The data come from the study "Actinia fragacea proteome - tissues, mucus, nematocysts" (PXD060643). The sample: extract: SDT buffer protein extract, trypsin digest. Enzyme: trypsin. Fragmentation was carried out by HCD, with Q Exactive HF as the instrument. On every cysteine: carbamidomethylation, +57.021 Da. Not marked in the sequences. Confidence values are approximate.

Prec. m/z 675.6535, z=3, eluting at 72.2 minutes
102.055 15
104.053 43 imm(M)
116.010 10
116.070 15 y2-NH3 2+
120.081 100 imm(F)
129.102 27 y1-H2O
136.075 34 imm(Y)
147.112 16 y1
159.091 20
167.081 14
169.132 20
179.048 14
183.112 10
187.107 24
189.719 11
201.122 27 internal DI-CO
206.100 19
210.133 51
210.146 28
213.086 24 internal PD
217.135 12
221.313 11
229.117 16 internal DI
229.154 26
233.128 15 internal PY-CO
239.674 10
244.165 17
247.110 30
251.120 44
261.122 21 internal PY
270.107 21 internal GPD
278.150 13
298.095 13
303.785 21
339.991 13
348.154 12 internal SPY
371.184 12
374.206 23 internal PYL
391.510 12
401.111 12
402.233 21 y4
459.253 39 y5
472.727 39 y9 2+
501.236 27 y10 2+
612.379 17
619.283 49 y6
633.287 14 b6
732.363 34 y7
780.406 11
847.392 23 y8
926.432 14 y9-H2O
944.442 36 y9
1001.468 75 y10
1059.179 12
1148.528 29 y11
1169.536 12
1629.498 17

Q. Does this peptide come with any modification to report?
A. No, none to report.

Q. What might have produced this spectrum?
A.
1. GDSPYLIMFGPDICGPGTK	high

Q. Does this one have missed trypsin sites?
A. No missed sites.

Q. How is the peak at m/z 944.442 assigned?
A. For m/z 944.442, the assignment is y9: the last 9 residues (PDICGPGTK), charge 1+.